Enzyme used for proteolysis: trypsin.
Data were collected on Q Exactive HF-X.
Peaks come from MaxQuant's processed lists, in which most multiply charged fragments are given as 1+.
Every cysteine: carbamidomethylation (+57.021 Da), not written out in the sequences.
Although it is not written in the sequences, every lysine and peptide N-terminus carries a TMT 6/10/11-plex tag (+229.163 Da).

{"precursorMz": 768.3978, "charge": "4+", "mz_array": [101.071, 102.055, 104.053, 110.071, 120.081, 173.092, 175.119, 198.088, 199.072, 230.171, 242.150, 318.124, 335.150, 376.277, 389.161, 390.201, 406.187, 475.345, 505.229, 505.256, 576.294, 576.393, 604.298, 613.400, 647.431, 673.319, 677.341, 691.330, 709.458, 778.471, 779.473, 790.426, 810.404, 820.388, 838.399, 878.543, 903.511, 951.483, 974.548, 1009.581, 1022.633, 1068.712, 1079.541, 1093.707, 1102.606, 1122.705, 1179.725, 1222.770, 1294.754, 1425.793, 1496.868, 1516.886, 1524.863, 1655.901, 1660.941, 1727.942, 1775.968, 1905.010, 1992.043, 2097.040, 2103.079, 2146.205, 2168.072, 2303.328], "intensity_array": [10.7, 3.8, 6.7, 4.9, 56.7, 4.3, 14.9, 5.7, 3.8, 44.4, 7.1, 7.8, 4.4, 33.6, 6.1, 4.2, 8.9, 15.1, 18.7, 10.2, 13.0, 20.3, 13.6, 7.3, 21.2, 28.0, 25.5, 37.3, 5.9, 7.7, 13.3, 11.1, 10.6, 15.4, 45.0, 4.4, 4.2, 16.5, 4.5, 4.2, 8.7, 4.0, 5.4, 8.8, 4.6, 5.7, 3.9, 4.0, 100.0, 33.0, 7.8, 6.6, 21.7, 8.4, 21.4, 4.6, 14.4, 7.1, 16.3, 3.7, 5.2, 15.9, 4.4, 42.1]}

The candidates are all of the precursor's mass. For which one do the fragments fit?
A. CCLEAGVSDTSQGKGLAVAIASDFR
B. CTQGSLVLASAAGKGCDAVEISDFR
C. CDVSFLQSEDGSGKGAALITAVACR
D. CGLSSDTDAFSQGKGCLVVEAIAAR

C; CDVSFLQSEDGSGKGAALITAVACR.

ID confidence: almost certain
Ion assignments: 101.071 is imm(Q), 102.055 is imm(E), 120.081 is imm(F), 173.092 is TA internal, 175.119 is y1+, 230.171 is tag ion, 242.150 is LQ internal, 318.124 is y2-NH3+, 335.150 is y2+, 389.161 is y3-NH3+, 390.201 is b1+, 406.187 is y3+, 505.229 is b2+, 505.256 is y4+, 576.294 is y5+, 604.298 is b3+, 673.319 is b4-H2O+, 677.341 is y6+, 691.330 is b4+, 790.426 is y7+, 810.404 is a5+, 820.388 is b5-H2O+, 838.399 is b5+, 903.511 is y8+, 951.483 is b6+, 974.548 is y9+, 1079.541 is b7+, 1102.606 is y11+, 1516.886 is y13+, 1660.941 is y15+, 1775.968 is y16+, 1905.010 is y17+, 1992.043 is y18+, 2097.040 is b16+, 2103.079 is y19-NH3+, 2168.072 is b17+